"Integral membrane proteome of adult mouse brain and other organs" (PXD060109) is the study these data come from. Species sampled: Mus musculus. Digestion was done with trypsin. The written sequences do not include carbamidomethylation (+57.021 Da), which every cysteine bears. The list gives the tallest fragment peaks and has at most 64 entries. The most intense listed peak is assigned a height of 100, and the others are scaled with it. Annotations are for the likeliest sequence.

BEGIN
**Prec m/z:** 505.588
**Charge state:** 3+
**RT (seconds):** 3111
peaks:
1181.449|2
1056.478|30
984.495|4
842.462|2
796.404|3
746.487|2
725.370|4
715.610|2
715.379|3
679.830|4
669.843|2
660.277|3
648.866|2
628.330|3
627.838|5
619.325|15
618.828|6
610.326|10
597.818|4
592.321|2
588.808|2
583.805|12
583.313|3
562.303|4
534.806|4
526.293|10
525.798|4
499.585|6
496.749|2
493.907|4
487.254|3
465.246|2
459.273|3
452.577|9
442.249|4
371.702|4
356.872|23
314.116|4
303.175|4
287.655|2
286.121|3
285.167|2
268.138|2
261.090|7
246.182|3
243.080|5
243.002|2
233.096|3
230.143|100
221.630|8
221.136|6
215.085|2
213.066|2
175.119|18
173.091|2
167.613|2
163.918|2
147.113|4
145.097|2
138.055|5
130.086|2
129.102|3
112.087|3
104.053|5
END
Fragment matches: 175.119 is y1 +R, 459.273 is y3 +QR, 230.143 is y3 2+, 287.655 is y4 2+ +D, 371.702 is y6 2+ +PA, 534.806 is y9 2+ +GRL, 592.321 is y10 2+ +D, 627.838 is y11 2+ +A, 452.577 is y12 3+ +T, 261.090 is b2 +(fo)-MT, 660.277 is b6, 1056.478 is b10, 442.249 is y3-NH3, 221.630 is y3-NH3 2+, 725.370 is y6-NH3, 525.798 is y9-H2O 2+, 526.293 is y9-NH3 2+, 583.313 is y10-H2O 2+, 583.805 is y10-NH3 2+, 618.828 is y11-H2O 2+, 619.325 is y11-NH3 2+, 669.843 is y12-NH3 2+, 243.080 is b2-H2O, 314.116 is b3-H2O, 233.096 is a2, 499.585 is prec-H2O 3+, 145.097 is int(TA-CO), 173.091 is int(TA), 285.167 is int(QR), 104.053 is imm M, 112.087 is imm R-NH3
Ranked matches:
1. (fo)-MTADGRLPADQRR (prob. 65%)
2. MT(fo)ADGRLPADQRR (prob. 20%)
3. something else (prob. 15%)
Source protein: Mitochondrial 2-oxoglutarate/malate carrier protein (Slc25a11, Q9CR62)
Neutral mass: 1513.742 Da